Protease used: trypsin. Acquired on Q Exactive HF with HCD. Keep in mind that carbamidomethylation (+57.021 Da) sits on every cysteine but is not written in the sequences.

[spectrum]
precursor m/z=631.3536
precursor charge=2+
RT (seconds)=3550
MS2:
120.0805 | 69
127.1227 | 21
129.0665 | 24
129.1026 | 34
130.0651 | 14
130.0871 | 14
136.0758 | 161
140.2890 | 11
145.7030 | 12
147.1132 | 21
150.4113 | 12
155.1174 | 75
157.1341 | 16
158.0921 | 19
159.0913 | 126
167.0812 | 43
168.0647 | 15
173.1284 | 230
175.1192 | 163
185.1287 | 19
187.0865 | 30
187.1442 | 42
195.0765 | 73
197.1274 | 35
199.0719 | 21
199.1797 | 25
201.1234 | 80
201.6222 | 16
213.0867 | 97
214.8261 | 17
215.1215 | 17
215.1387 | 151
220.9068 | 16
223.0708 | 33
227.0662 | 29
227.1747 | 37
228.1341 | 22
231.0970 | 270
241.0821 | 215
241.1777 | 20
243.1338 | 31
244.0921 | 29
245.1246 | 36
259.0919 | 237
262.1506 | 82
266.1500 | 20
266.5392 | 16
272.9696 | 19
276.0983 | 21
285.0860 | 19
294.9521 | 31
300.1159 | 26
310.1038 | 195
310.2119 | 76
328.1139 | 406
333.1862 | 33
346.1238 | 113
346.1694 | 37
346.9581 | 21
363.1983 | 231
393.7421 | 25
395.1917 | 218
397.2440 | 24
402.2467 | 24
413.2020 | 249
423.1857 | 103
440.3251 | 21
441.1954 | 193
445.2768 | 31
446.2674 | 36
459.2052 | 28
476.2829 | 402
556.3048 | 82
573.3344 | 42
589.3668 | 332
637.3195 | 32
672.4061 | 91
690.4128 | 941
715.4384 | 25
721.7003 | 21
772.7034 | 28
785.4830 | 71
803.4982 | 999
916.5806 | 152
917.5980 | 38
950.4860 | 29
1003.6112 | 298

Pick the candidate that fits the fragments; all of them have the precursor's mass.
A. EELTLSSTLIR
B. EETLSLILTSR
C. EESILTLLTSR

Choose C, EESILTLLTSR. Matches (b and y ions) = 4 for A, 7 for B and 12 for C.

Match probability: 99%
Annotated peaks:
y1-NH3+ 158.0921
int SI-CO 173.1284
y1+ 175.1192
int LT-CO 187.1442
int LT-H2O 197.1274
int IL-CO 199.1797
int SI 201.1234
int LT 215.1387
int IL 227.1747
a2+ 231.0970
b2-H2O+ 241.0821
y2-NH3+ 245.1246
b2+ 259.0919
y2+ 262.1506
b3-H2O+ 328.1139
b3+ 346.1238
y3-NH3+ 346.1694
y3+ 363.1983
y7-NH3++ 393.7421
b4-H2O+ 441.1954
b4+ 459.2052
y4+ 476.2829
y5+ 589.3668
y6-H2O+ 672.4061
y6+ 690.4128
y7-H2O+ 785.4830
y7+ 803.4982
y8+ 916.5806
y9+ 1003.6112